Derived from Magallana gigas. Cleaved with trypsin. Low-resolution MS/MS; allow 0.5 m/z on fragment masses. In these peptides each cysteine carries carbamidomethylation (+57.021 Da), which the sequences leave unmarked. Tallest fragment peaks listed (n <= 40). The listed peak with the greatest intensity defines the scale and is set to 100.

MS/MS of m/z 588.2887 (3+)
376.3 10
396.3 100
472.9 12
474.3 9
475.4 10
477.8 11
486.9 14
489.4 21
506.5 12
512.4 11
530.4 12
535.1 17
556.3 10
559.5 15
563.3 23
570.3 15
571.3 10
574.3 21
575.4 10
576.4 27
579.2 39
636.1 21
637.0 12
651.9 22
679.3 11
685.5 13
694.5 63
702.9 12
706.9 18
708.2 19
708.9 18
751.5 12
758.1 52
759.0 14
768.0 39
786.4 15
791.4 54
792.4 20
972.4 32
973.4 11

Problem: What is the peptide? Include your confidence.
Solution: LDFPTPDWPMATFPK
Estimated confidence: 0.99
Alternative assignments: none found

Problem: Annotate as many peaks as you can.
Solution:
- 563.3: y5
- 791.4: y7
- 396.3: y7++
- 489.4: y8++
- 768.0: y13++
- 376.3: b3
- 574.3: b5
- 786.4: b7
- 972.4: b8
- 486.9: b8++
- 556.3: b5-H2O
- 477.8: b8-H2O++
- 751.5: b13-H2O++
- 694.5: y12++ or y6
- 575.4: b5 iso1
- 792.4: y7 iso1
- 973.4: b8 iso1

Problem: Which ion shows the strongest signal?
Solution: Peak m/z 396.3 -> y7++: the last 7 residues (PMATFPK), charge 2+.

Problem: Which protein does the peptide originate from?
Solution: (S)-3-amino-2-methylpropionate transaminase (CGI_10025808, K1QXS3), residues 178 to 192 (other genes whose proteins hold it: 1).

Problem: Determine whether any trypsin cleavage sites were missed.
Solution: It has none.